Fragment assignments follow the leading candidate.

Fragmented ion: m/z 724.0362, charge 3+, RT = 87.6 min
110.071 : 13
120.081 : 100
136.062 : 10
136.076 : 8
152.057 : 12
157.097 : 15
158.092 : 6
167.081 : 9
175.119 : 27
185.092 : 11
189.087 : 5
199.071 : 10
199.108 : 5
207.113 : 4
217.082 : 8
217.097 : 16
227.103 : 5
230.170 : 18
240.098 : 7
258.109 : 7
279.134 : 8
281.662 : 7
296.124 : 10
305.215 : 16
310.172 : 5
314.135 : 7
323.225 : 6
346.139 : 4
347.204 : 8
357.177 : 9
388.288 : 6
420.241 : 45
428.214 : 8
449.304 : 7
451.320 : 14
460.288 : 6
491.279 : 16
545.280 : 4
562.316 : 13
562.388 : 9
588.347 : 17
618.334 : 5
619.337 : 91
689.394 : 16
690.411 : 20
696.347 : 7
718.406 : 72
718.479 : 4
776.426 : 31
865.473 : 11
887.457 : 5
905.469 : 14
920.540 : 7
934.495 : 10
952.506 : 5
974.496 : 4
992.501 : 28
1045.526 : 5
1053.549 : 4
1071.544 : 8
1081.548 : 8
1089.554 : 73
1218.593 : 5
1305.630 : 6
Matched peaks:
175.119 → y1 +R
347.204 → y3 +TA
460.288 → y4 +I
588.347 → y6 +GA
689.394 → y7 +T
776.426 → y8 +S
905.469 → y9 +E
992.501 → y10 +S
1089.554 → y11 +P
545.280 → y11^2+
1218.593 → y12 +E
1305.630 → y13 +S
420.241 → b1 +[+304.2071]-N[+0.9840]
491.279 → b2 +A
562.316 → b3 +A
619.337 → b4 +G
718.406 → b5 +V
865.473 → b6 +F
952.506 → b7 +S
1081.548 → b8 +E
158.092 → y1-17
887.457 → y9-18
974.496 → y10-18
1071.544 → y11-18
934.495 → b7-18
690.411 → a5
1053.549 → a8
157.097 → GV internal
167.081 → PS-18 internal
185.092 → PS internal
189.087 → ST internal
199.071 → SE-18 internal
199.108 → EP-28 internal
217.082 → SE internal
227.103 → EP internal
296.124 → SEP-18 internal
314.135 → SEP internal
120.081 → imm. F
305.215 → intact tag
Sequence: [+304.2071]-N[+0.9840]AAGVFSEPSESTGAITAR, probability 99%
PTMs: a TMTpro tag on the N-terminus and deamidation on N1; Molecular formula: C86[13C]7H149N23[15N]2O34; Calculated mass: 2169.0874 Da; Precursor error: -0.3 ppm; Cleavages seen: 16 of 18; Protein match: Titin (TTN, Q8WZ42); Residues: 23444-23462; Taxon: Homo sapiens; Residues the ladder does not order: G14-A15, T17-A18

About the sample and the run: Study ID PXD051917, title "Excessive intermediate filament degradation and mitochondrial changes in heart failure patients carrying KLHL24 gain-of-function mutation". Taxon: Homo sapiens. Digestion enzyme: trypsin. Setup: Orbitrap Exploris 480, HCD.